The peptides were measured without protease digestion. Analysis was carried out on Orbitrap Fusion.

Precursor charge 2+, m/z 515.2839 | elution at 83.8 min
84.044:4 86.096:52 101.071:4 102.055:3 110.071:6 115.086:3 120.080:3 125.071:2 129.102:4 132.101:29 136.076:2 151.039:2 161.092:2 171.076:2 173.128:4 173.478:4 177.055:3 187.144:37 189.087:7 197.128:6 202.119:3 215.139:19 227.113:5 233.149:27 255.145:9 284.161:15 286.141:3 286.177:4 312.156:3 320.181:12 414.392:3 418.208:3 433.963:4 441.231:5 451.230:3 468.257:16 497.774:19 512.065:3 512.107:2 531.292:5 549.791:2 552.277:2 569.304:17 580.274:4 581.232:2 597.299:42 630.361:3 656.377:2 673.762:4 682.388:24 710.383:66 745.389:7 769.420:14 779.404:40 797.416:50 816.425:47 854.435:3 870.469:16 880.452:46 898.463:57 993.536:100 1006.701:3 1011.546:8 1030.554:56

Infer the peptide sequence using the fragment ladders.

For precursor m/z 515.2839 and charge 2+: neutral mass 1028.553 Da.

Starting from water plus a proton (19.018), the y series reads from the C-terminus:
y1 132.101: +113.083 = L/I
y2 233.149: +101.048 = T
y3 320.181: +87.032 = S
Beyond the last y ion, up to the whole peptide (MH+): 709.38 = an unread stretch

Start at 1.007 (a proton) and follow the b series from the N-terminus:
b? 312.156: +311.149 = an unread stretch
b? 468.257: +156.101 = R
b? 597.299: +129.042 = E
b? 710.383: +113.084 = L/I
b? 797.416: +87.033 = S
b? 898.463: +101.047 = T
Last b ion to whole peptide (MH+, less water): 113.09 = L/I

Sequence with mass gaps: (311.149 Da)RELSTL. L = Leu or Ile.

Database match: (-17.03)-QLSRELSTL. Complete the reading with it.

311.149 Da is (-17.03)-QLS, whose residues add up to 311.148.
Whole peptide: calculated 1028.550 Da, measured 1028.553.

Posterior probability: 99%
Labelled peaks:
* 710.383 = b6
* 898.463 = b8
* 86.096 = Imm-L/I
* 797.416 = b7
* 880.452 = b8-H2O
* 597.299 = b5
* 779.404 = b7-H2O
* 132.101 = y1
* 233.149 = y2
* 682.388 = a6
* 215.139 = y2-H2O
* 569.304 = a5
* 468.257 = b4
* 870.469 = a8
* 284.161 = a3
* 769.420 = a7
* 320.181 = y3
* 189.087 = int ST
* 197.128 = a2
* 580.274 = b5-NH3
* 84.044 = a1
* 101.071 = Imm-Q
* 451.230 = b4-NH3
* 102.055 = Imm-E
* 312.156 = b3
* 171.076 = int ST-H2O
* 161.092 = int ST-CO